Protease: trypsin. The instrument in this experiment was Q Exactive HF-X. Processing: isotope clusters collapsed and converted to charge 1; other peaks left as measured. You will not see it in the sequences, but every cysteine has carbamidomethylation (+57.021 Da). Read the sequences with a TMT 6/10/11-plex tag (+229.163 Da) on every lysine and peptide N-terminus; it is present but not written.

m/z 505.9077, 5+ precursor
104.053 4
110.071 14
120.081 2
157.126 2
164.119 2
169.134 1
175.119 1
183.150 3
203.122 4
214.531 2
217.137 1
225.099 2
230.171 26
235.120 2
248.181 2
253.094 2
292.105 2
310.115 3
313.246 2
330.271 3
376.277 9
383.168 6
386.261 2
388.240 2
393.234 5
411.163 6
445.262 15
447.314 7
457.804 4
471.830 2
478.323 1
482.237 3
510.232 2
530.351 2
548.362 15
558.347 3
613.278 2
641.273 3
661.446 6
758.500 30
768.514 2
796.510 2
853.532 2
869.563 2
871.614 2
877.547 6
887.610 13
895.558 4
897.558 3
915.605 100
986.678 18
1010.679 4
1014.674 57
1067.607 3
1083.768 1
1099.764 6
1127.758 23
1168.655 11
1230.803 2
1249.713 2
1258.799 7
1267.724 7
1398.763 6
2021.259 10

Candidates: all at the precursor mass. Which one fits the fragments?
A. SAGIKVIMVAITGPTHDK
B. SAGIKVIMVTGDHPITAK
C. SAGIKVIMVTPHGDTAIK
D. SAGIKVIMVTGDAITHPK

Choice B, SAGIKVIMVTGDHPITAK.

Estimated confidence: confident, 99%
Peak assignments: 104.05 [imm M]; 110.07 [imm H]; 225.10 [int(DH-CO)]; 230.17 [cleaved tag]; 235.12 [int(HP)]; 253.09 [int(DH)]; 310.12 [int(GDH)]; 376.28 [y1]; 388.24 [b2]; 411.16 [int(TGDH)]; 445.26 [b3]; 447.31 [y2]; 530.35 [y3-H2O]; 548.36 [y3]; 558.35 [b4]; 661.45 [y4]; 758.50 [y5]; 877.55 [y6-H2O]; 887.61 [a5]; 895.56 [y6]; 915.61 [b5]; 986.68 [a6]; 1014.67 [b6]; 1067.61 [y8]; 1099.76 [a7]; 1127.76 [b7]; 1168.66 [y9]; 1230.80 [a8]; 1249.71 [y10-H2O]; 1258.80 [b8]; 1267.72 [y10]; 1398.76 [y11]